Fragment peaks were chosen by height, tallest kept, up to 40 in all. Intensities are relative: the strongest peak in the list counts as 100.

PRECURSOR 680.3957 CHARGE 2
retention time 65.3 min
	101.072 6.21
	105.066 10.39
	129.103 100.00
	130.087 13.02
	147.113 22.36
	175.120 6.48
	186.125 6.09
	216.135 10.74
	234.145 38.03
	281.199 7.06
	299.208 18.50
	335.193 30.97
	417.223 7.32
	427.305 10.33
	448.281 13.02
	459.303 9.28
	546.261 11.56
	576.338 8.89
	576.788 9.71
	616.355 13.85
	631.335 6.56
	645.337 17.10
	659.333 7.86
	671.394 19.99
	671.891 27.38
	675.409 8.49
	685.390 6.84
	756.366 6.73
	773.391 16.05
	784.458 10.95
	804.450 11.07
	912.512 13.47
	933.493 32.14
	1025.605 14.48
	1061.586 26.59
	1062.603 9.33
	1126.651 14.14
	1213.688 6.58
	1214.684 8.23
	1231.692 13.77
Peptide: KGIKEEVQLTSK
Assignment confidence: 99%
Molecular formula: C59H106N16O20
Calculated monoisotopic mass: 1358.7769 Da
Mass error: -0.1 ppm
Explained intensity: 81%
Bond coverage: 11 of 11
Species: Homo sapiens
Neutral mass: 1358.777 Da
Residues whose order the peaks leave open: none
Fragment annotation:
101.072 imm. Q
129.103 y1-H2O
130.087 y1-NH3
147.113 y1
186.125 b2
216.135 y2-H2O
234.145 y2
281.199 b3-H2O
299.208 b3
335.193 y3
427.305 b4
448.281 y4
576.338 y5
616.355 y11++
671.394 prec-H2O++
671.891 prec-NH3++
675.409 y6
685.390 b6
784.458 b7
804.450 y7
912.512 b8
933.493 y8
1025.605 b9
1061.586 y9
1126.651 b10
1213.688 b11
1214.684 y11-NH3
1231.692 y11

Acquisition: The biological material was derived from Homo sapiens. Experimental condition: material: cell line; strain: PEO1. enzyme=trypsin. Fragmentation used: HCD.